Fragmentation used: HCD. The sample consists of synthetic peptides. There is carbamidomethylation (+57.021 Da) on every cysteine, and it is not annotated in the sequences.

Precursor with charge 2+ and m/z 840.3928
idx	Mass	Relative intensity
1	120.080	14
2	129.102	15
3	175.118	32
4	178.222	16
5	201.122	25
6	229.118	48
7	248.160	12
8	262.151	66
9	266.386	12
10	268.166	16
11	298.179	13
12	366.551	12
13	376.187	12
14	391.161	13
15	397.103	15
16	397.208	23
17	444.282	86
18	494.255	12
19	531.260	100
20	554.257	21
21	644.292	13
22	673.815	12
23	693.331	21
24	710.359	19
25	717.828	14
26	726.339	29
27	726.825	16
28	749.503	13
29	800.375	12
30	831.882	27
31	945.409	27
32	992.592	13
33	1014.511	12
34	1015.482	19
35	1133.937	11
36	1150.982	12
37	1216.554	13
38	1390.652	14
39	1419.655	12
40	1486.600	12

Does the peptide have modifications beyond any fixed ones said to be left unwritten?
Nope.

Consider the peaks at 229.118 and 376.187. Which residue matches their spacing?
A gap of 147.069 fits phenylalanine (F), residue mass 147.068.

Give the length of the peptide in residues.
Its length is 14 residues.

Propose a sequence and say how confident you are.
  VEFAGDVHDRYESR, 99%

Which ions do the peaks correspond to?
120.080 is F immonium, 175.118 is y1, 201.122 is a2, 229.118 is b2, 262.151 is y2, 376.187 is b3, 391.161 is int FAGD, 531.260 is y8^2+, 554.257 is y4, 644.292 is y11-NH3^2+, 693.331 is y5-NH3, 710.359 is y5, 717.828 is y12-NH3^2+, 726.339 is y12^2+, 831.882 is precursor-NH3^2+, 945.409 is y7-NH3

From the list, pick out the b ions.
b2 and b3.

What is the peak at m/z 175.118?
The peak at m/z 175.118 is y1: the last residue (R), charge 1+.

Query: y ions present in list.
y1, y2, y4, y5, y8 and y12.

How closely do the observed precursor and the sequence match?
Calc. m/z 840.3922, error +0.7 ppm.